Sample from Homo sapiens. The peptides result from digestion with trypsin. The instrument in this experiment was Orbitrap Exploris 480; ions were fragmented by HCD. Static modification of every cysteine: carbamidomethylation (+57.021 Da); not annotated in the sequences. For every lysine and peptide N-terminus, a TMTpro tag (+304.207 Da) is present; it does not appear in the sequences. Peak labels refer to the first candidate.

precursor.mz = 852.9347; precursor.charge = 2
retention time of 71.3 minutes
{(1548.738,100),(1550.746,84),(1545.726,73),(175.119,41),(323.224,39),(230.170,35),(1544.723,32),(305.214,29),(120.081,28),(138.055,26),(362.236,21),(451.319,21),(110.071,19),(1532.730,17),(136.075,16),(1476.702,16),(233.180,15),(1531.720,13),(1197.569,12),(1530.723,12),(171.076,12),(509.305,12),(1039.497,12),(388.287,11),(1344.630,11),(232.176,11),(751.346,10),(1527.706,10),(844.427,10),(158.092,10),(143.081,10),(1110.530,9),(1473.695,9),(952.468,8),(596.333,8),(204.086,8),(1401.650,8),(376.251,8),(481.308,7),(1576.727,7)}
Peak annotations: 175.12 [y1 +R], 751.35 [y9], 362.24 [b1 +G], 509.31 [b2 +F], 596.33 [b3 +S], 158.09 [y1-NH3], 481.31 [a2], 844.43 [p-NH3++], 120.08 [imm F], 305.21 [intact tag]
Rank 1: GFSASSLGGGFGGGSR
Chance of being right: 80%
Measured neutral mass: 1703.855 Da